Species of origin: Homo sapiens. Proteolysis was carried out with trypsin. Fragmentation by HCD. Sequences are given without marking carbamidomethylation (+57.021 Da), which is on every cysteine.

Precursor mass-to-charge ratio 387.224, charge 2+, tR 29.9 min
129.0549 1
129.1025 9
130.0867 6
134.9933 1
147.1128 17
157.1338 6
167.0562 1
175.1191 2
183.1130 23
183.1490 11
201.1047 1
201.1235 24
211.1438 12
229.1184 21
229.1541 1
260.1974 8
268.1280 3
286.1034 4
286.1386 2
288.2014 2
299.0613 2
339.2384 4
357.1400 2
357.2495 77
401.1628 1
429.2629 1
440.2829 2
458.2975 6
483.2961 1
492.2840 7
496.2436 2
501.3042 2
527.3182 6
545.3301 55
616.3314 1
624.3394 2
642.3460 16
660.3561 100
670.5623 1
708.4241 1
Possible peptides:
1. LDSTPLK | very high
PTMs: none | Elemental formula: C34H60N8O12 | Calculated monoisotopic mass: 772.4331 Da | Source protein: Katanin p60 ATPase-containing subunit A1 (KATNA1, O75449) | Protein positions: 78-84 | Species: Homo sapiens
Peak identities:
129.10	y1-H2O
130.09	y1-NH3
147.11	y1
183.15	internal-PL-CO
201.12	a2
211.14	internal-PL
229.12	b2
260.20	y2
268.13	internal-STP-H2O
286.14	internal-STP
339.24	y3-H2O
357.25	y3
440.28	y4-H2O
458.30	y4
496.24	b5-H2O
527.32	y5-H2O
545.33	y5
642.35	y6-H2O
660.36	y6